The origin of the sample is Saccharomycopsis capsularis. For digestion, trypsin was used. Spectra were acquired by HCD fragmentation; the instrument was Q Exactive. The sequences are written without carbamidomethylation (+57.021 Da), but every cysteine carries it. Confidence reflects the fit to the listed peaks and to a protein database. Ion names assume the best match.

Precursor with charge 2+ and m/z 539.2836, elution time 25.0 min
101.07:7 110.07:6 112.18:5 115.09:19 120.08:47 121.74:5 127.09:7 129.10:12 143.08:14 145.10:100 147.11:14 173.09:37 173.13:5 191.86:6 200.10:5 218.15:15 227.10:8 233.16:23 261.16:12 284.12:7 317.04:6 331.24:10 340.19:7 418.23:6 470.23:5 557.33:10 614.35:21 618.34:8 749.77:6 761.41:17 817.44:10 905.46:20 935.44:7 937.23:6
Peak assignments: 147.11: y1 +K, 218.15: y2 +A, 331.24: y3 +L, 557.33: y5 +PE, 614.35: y6 +G, 761.41: y7 +F, 905.46: y9 +GS, 173.09: b2 +TA, 129.10: y1-18, 145.10: a2, 227.10: int PE, 284.12: int GPE, 340.19: int PEL, 120.08: imm F
Best hit: TAGSFGPELAK
Confidence: 99%
Formula: C48H76N12O16; Calculated mass: 1076.5502 Da; Share of listed intensity explained: 66%; Backbone bonds with an ion: 7 of 10; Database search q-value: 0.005; Cleavage: one end was not made by the enzyme